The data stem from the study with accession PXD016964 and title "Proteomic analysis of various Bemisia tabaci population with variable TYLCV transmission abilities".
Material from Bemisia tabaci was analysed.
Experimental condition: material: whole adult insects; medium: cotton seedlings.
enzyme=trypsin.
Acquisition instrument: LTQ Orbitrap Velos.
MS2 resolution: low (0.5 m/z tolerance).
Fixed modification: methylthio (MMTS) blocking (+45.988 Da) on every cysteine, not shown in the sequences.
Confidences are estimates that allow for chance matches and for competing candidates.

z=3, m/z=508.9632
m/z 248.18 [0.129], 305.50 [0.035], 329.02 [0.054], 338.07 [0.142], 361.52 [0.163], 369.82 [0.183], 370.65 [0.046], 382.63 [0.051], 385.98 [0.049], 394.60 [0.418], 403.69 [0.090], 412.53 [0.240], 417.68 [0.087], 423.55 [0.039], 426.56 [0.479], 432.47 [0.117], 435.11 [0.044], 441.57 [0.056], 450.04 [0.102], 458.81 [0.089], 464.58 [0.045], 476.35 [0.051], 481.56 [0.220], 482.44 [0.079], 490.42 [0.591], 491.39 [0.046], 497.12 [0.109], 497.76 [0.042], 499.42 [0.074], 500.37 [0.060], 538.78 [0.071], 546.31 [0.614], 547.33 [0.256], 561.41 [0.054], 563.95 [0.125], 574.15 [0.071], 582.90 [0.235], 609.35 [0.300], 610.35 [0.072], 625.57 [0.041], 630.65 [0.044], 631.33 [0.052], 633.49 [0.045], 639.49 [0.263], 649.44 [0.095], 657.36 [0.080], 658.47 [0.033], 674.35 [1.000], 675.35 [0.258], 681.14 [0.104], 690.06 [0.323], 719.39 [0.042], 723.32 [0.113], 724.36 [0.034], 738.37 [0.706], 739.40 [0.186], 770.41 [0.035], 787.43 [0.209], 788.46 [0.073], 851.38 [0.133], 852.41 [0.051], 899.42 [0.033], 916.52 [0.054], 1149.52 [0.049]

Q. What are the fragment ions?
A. y2+ 248.18; b7++ 369.82; y7++ 394.60; b8-NH3++ or b8-H2O++ 417.68; b8++ 426.56; y8++ 458.81; b9++ 490.42; y5+ 546.31; b11++ 582.90; b6+ 609.35; b6+ iso1 610.35; b12++ 639.49; y6-NH3+ 657.36; y6-NH3+ iso1 658.47; y6+ 674.35; y6+ iso1 675.35; b13++ 690.06; b7+ 738.37; b7+ iso1 739.40; y7-NH3+ 770.41; y7+ 787.43; y7+ iso1 788.46; b8+ 851.38; b8+ iso1 852.41; y8-NH3+ 899.42; y8+ 916.52

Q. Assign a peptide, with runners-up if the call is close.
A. KPNGIVEIQNAITK (confidence 0.99)

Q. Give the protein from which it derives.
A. Glutamine synthetase (BEMITA_LOCUS6717, A0A7S5HG41), residues 269 to 282.